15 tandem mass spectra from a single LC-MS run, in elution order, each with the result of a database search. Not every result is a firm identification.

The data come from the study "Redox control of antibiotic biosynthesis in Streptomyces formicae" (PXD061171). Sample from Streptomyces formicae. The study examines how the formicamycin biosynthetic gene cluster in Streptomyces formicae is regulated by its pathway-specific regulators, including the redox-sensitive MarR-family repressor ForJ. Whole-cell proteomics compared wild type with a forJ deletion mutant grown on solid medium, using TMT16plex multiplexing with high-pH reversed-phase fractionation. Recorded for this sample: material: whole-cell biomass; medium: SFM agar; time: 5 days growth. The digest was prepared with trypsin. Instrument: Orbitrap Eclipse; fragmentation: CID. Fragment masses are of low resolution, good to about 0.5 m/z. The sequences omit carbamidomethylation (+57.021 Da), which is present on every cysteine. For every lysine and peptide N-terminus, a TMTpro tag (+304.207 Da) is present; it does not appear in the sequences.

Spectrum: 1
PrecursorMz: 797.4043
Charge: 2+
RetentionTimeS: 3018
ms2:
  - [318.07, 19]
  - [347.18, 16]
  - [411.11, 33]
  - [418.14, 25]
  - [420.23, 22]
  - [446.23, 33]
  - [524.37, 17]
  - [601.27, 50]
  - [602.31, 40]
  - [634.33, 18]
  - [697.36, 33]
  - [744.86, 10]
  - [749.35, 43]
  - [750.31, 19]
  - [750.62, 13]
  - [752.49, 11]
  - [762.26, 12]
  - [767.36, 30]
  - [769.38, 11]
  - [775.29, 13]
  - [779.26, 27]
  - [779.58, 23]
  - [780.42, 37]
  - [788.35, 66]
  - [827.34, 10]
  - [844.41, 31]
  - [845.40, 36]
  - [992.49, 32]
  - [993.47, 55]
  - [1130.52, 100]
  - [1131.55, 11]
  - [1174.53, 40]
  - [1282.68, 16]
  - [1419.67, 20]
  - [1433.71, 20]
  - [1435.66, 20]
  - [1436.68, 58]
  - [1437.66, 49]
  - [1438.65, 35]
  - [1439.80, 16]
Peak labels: 601.27 = y5; 845.40 = y7 +Q[Deamidated]D; 1174.53 = y10 +TID; 420.23 = b1 +D; 634.33 = b3 +TI; 749.35 = b4 +D; 993.47 = b6 +Q[Deamidated]D; 1282.68 = b9 +FAA; 1419.67 = b10 +H; 827.34 = y7-H2O; 788.35 = precursor-H2O++; 750.31 = b4 iso1
Match: DTIDQ[Deamidated]DFAAHR (about even, 40%) or DTIDQDFAAHR with an M+1 precursor (less likely, 15%)

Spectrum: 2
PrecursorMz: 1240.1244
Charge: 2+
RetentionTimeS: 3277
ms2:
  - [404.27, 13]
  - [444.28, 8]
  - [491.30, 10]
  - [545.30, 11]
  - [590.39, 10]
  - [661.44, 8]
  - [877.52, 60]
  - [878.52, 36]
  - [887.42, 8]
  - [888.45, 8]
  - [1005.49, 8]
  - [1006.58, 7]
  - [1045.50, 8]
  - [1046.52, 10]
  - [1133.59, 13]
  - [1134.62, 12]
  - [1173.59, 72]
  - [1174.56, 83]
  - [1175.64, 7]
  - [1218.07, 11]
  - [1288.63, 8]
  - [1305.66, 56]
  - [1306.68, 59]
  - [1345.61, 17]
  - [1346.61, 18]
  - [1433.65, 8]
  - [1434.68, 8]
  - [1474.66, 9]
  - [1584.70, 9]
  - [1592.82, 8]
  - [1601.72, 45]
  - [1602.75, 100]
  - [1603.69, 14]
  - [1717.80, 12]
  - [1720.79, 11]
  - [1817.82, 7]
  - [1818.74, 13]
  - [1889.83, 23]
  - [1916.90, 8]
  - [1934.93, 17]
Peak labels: 444.28 = y4; 545.30 = y5 +T; 887.42 = y9; 1045.50 = y11 +SA; 1173.59 = y13 +GA; 1345.61 = y15 +GD; 1474.66 = y16 +Q[Deamidated]; 1602.75 = y18 +GA; 1717.80 = y19 +D; 1818.74 = y20 +T; 1889.83 = y21 +A; 404.27 = b1 +V; 491.30 = b2 +S; 590.39 = b3 +V; 661.44 = b4 +A; 877.52 = b6 +TD; 1005.49 = b8 +GA; 1134.62 = b9 +Q[Deamidated]; 1306.68 = b11 +GD; 1592.82 = b15; 1720.79 = b17 +GA; 1934.93 = b19 +TI; 1584.70 = y18-H2O; 1174.56 = b10-NH3; 1346.61 = b12-NH3; 1916.90 = b19-H2O; 878.52 = b6 iso1; 1175.64 = b10-NH3 iso1; 1603.69 = y18 iso1
Match: VSVATDGAQ[Deamidated]GDGASAGATITPDGR (highly likely, 85%) or VSVATDGAQGDGASAGATITPDGR with an M+1 precursor (less likely, 5%)

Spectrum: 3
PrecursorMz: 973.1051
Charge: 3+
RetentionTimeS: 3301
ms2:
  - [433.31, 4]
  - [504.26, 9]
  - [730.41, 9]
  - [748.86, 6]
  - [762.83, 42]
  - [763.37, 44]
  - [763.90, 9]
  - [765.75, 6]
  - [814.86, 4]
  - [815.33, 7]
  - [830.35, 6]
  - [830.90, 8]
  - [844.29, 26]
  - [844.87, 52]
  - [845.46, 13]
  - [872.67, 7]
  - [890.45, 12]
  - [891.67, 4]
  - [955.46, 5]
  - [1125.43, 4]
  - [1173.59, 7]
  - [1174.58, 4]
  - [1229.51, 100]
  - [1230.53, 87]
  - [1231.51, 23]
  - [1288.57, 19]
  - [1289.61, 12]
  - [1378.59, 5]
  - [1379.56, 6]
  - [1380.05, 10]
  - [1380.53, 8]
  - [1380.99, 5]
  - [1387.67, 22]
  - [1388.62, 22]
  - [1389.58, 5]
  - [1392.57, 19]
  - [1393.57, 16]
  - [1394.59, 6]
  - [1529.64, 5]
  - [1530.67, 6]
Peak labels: 1229.51 = y11; 1392.57 = y12 +Y; 1529.64 = y13 +H; 815.33 = y14++ +V; 872.67 = y15++ +D; 433.31 = b2 +GA; 504.26 = b3 +A; 730.41 = b5 +PE; 890.45 = b6 +C; 1173.59 = b9 +PAD; 1288.57 = b10 +D; 1387.67 = b11 +V; 762.83 = b12++ +H; 844.87 = b13++ +Y; 1174.58 = b9 iso1; 1230.53 = y11 iso1; 1289.61 = b10 iso1; 1388.62 = b11 iso1; 1393.57 = y12 iso1
Match: GAAPECPADDVHYPGTYAAGCYNR with an M+1 precursor (highly likely, 90%)

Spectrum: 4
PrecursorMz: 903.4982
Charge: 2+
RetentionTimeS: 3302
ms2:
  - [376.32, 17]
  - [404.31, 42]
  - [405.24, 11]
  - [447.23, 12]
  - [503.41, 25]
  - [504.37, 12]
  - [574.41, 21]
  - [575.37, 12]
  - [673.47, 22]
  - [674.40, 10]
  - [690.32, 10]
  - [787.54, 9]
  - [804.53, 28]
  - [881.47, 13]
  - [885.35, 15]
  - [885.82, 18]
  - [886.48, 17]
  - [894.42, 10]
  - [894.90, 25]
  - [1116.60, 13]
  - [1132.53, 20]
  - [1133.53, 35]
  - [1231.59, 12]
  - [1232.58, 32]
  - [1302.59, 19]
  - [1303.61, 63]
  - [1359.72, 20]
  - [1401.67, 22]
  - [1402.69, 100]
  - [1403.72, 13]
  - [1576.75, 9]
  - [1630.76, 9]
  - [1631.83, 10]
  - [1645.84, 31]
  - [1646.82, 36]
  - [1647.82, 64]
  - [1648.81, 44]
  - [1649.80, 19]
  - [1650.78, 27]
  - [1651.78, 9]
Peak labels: 447.23 = y4; 690.32 = y6 +NE; 1132.53 = y10; 1231.59 = y11 +V; 1302.59 = y12 +A; 1401.67 = y13 +V; 404.31 = b1 +V; 503.41 = b2 +V; 574.41 = b3 +A; 673.47 = b4 +V; 787.54 = b5 +N; 1630.76 = b13; 886.48 = y8-H2O; 376.32 = a1; 405.24 = b1 iso1; 674.40 = b4 iso1; 1631.83 = b13 iso1
Match: VVAVNNTINESGQR with an M+1 precursor (highly likely, 85%) or VVAVNN[Deamidated]TINESGQR (less likely, 10%)

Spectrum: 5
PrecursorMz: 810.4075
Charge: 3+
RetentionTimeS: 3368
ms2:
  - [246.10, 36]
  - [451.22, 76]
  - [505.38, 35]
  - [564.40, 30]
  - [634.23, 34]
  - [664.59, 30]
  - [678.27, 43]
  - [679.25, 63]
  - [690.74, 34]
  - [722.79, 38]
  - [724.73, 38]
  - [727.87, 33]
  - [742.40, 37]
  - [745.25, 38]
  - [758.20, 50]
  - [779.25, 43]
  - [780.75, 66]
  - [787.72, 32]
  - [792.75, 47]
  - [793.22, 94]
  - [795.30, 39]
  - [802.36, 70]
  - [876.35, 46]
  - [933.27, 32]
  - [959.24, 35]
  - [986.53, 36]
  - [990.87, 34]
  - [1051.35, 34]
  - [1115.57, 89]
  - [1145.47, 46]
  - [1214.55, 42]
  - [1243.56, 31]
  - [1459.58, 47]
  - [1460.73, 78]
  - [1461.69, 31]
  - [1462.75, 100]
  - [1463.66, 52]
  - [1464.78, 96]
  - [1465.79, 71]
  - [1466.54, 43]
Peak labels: 451.22 = y1 +K; 564.40 = y2 +L; 678.27 = y4 +GG; 793.22 = y5 +D; 876.35 = b17++; 933.27 = b19++ +GG
Match: SPSGDGSSADGGGEGLDGGLK with an M+1 precursor (highly likely, 85%)

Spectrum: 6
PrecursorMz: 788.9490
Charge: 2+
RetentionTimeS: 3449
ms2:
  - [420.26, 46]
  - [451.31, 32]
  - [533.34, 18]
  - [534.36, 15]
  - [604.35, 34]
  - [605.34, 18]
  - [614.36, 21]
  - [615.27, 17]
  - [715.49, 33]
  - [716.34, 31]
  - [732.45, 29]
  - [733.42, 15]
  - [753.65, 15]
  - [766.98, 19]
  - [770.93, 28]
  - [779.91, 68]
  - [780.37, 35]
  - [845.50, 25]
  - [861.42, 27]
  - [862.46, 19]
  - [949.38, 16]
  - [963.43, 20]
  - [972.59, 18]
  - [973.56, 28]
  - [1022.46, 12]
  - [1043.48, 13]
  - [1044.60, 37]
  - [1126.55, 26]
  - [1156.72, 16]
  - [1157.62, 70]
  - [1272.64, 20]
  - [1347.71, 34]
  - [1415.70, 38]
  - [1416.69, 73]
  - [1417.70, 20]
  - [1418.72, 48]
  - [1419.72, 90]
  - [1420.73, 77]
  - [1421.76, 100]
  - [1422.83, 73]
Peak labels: 451.31 = y1 +K; 614.36 = y2 +Y; 715.49 = y3 +T; 972.59 = y5 +QE; 1043.48 = y6 +A; 1156.72 = y7 +L; 420.26 = b1 +D; 533.34 = b2 +L; 604.35 = b3 +A; 732.45 = b4 +Q; 861.42 = b5 +E; 779.91 = precursor-H2O++; 780.37 = precursor-NH3++; 605.34 = b3 iso1; 733.42 = b4 iso1; 862.46 = b5 iso1
Match: DLAQETYK with an M+1 precursor (highly likely, 95%)

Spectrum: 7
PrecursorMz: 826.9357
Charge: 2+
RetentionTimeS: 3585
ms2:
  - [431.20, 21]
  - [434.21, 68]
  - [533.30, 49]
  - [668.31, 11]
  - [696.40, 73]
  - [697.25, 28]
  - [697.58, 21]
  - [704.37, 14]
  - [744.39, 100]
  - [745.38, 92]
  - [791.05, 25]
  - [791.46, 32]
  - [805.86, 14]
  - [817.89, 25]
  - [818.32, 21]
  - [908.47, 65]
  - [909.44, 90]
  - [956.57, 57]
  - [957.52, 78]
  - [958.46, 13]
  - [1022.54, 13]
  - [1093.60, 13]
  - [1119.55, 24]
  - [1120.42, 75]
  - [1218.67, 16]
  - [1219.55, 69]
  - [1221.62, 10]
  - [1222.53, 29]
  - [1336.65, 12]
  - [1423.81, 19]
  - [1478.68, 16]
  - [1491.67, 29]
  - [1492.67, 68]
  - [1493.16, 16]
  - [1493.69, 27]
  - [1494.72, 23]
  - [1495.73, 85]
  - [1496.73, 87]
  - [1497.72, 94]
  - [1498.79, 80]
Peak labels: 431.20 = y4; 744.39 = y7 +LAE; 956.57 = y9 +PD; 1119.55 = y10 +Y; 1218.67 = y11 +V; 434.21 = b1 +E; 533.30 = b2 +V; 696.40 = b3 +Y; 908.47 = b5 +PD; 1221.62 = b8 +LAE; 668.31 = a3; 697.25 = b3 iso1
Match: EVYPDLAENAAR with an M+1 precursor (highly likely, 90%)

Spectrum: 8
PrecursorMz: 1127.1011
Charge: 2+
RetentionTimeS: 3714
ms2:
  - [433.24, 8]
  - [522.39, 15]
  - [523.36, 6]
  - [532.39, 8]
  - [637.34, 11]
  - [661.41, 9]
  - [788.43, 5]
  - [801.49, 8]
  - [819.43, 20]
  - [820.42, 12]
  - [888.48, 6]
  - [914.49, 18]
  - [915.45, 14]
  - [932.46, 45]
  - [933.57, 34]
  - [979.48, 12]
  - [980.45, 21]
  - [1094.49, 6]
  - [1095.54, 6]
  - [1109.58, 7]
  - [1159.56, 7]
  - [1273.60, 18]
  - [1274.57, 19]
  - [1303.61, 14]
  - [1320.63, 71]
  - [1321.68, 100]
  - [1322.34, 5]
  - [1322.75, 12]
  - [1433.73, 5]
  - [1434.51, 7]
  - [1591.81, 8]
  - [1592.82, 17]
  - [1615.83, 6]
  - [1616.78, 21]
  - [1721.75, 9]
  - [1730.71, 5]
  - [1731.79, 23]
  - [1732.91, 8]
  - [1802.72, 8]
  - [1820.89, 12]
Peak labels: 522.39 = y2 +AK; 637.34 = y3 +D; 979.48 = y6 +NLD; 1094.49 = y7 +D; 1320.63 = y9 +PE; 1433.73 = y10 +I; 1591.81 = y12 +GT; 532.39 = b2 +QV; 661.41 = b3 +E; 819.43 = b5 +GT; 932.46 = b6 +I; 1273.60 = b9 +PED; 1615.83 = b12 +NLD; 1730.71 = b13 +D; 1303.61 = y9-NH3; 801.49 = b5-H2O; 914.49 = b6-H2O; 523.36 = y2 iso1; 820.42 = b5 iso1; 933.57 = b6 iso1
Match: QVEGTIPEDNLDDAK with an M+1 precursor (almost certain, 99%)

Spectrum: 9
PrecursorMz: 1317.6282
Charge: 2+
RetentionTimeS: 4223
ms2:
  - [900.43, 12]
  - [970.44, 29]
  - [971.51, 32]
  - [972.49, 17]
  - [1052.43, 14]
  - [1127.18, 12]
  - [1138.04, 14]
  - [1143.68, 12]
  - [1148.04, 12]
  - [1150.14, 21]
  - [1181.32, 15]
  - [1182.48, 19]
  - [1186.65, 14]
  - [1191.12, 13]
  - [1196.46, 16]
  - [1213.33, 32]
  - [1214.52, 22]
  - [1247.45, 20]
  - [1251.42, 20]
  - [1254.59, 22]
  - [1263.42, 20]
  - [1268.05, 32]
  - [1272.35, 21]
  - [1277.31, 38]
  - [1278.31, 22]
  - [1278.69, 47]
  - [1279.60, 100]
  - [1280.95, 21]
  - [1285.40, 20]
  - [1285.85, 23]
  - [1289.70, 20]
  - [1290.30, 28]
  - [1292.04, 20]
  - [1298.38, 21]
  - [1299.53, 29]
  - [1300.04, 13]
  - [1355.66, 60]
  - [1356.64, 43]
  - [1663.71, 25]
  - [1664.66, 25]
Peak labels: 970.44 = y9; 1186.65 = y11 +TD; 1278.69 = b9
Match: AEEQGENTDPATDAPGLEAAWR with an M+2 precursor (about even, 60%)

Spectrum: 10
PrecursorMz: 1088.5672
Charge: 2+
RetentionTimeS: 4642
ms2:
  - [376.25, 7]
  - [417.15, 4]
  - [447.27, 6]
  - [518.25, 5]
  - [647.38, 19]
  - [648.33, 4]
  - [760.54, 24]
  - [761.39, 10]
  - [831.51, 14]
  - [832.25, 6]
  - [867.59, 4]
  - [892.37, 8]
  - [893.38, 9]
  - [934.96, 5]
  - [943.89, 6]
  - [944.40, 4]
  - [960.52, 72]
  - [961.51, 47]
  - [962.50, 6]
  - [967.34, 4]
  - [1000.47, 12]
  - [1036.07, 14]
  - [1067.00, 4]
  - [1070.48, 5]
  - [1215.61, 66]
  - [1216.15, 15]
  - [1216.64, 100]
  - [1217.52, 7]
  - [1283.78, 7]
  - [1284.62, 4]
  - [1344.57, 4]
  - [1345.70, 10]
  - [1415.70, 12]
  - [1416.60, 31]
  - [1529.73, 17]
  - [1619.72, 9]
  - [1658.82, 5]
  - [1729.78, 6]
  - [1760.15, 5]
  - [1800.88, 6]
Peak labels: 417.15 = y3 +ELR; 892.37 = y8; 1215.61 = y11 +PPE; 1344.57 = y12 +E; 1415.70 = y13 +A; 376.25 = b1 +A; 447.27 = b2 +A; 518.25 = b3 +A; 647.38 = b4 +E; 760.54 = b5 +I; 831.51 = b6 +A; 960.52 = b7 +E; 1283.78 = b10 +PPE; 648.33 = b4 iso1; 761.39 = b5 iso1; 961.51 = b7 iso1; 1284.62 = b10 iso1
Match: AAAEIAEPPEGFGVDELR with an M+1 precursor (almost certain, 99%)

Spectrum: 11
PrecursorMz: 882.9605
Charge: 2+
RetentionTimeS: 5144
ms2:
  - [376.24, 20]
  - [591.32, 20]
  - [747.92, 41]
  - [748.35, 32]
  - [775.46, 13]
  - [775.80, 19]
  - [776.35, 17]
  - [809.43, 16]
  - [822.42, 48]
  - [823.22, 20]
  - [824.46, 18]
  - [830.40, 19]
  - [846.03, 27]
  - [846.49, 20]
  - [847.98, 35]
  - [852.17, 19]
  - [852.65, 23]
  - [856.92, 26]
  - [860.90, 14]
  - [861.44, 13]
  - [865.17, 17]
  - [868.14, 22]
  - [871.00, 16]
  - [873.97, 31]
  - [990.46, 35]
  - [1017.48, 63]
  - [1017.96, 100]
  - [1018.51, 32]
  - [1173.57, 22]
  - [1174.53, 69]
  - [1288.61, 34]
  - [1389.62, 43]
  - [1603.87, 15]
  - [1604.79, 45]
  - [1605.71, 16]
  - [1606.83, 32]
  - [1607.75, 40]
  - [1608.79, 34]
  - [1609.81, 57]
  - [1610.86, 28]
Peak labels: 1173.57 = y9; 376.24 = b1 +A; 591.32 = b3 +TN; 775.46 = b5 +PS; 1017.48 = b7-H2O
Match: ATNPSPYMYLFR with an M+1 precursor (less likely, 35%)

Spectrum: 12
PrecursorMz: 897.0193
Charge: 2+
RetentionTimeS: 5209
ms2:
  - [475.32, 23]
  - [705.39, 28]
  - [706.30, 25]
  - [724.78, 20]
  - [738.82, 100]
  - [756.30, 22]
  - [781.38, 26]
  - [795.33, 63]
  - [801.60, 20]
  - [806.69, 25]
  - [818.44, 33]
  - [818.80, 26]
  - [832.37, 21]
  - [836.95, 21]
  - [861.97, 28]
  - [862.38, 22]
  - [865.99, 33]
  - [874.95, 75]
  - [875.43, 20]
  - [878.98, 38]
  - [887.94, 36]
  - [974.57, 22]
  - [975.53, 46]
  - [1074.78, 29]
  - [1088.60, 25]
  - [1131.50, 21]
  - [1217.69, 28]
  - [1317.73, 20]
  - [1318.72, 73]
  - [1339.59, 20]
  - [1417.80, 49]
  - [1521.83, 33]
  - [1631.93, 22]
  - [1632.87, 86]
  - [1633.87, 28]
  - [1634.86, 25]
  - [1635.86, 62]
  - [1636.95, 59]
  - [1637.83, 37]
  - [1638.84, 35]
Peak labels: 832.37 = y8; 974.57 = y10 +AA; 1317.73 = y13 +TEI; 475.32 = b2 +AV; 705.39 = b4 +TE; 818.44 = b5 +I
Match: AVTEIAAGSGLFVPR with an M+1 precursor (less likely, 35%)

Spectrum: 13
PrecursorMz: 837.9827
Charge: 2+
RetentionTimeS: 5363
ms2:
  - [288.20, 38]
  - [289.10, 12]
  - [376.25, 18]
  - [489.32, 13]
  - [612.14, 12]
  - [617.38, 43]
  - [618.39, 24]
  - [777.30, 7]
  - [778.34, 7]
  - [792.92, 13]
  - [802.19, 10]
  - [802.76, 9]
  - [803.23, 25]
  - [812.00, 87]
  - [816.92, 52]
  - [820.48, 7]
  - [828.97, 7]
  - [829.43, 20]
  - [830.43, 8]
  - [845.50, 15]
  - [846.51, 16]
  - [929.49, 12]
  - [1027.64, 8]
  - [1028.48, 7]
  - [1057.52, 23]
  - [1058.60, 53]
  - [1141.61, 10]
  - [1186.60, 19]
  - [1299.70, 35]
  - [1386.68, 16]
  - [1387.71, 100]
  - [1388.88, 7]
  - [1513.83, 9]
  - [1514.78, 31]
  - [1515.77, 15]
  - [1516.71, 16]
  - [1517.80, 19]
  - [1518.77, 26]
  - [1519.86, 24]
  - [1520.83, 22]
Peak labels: 288.20 = y2 +IR; 845.50 = y7; 1057.52 = y9 +PD; 1186.60 = y10 +Q[Deamidated]; 1299.70 = y11 +L; 376.25 = b1 +A; 489.32 = b2 +L; 618.39 = b3 +Q[Deamidated]; 830.43 = b5 +PD; 929.49 = b6 +V; 1141.61 = b8 +VL; 1387.71 = b10 +MD; 828.97 = precursor-H2O++; 1388.88 = b10 iso1
Match: ALQ[Deamidated]PDVVLMDIR (highly likely, 85%)

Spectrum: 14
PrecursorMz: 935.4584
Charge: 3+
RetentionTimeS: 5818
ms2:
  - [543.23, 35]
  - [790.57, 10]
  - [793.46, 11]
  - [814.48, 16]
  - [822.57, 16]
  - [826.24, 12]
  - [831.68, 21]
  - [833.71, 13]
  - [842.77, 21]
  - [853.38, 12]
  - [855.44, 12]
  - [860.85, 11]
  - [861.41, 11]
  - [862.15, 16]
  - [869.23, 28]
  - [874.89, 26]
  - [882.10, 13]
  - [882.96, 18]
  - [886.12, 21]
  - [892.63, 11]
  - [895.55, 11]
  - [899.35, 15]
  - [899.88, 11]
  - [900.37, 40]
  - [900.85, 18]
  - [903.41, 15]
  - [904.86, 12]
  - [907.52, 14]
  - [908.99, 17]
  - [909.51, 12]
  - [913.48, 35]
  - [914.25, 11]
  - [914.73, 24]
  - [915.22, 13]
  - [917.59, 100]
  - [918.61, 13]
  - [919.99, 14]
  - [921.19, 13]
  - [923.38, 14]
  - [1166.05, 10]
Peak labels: 822.57 = y8; 790.57 = b12++
Match: DIVIAFTADEEASAEDGSGFLADR with an M+1 precursor (about even, 60%)

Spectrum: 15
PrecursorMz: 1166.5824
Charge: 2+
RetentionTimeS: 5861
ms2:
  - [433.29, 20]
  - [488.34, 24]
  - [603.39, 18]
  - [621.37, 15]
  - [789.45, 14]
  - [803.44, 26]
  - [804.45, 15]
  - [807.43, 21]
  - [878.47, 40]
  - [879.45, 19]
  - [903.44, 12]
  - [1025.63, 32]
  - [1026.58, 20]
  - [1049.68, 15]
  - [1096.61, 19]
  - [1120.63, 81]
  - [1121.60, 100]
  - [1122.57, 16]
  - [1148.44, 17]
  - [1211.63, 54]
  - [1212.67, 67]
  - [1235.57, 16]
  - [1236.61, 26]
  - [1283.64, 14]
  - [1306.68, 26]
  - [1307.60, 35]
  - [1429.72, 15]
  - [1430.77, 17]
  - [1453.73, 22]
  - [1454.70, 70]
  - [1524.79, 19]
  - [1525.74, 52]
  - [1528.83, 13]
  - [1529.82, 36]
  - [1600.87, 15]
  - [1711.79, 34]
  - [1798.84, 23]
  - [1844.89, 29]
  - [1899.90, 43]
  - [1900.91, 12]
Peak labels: 488.34 = y4; 803.44 = y7 +AED; 1049.68 = y9 +FV; 1120.63 = y10 +A; 1235.57 = y11 +D; 1306.68 = y12 +A; 1453.73 = y13 +F; 1524.79 = y14 +A; 433.29 = b1 +Q; 621.37 = b3 +TS; 807.43 = b4 +W; 878.47 = b5 +A; 1025.63 = b6 +F; 1096.61 = b7 +A; 1211.63 = b8 +D; 1429.72 = b10 +AF; 1528.83 = b11 +V; 789.45 = b4-H2O; 603.39 = y5 or b3-H2O; 804.45 = y7 iso1; 879.45 = b5 iso1; 1026.58 = b6 iso1; 1430.77 = b10 iso1
Match: QTSWAFADAFVAEDEALR with an M+1 precursor (almost certain, 99%)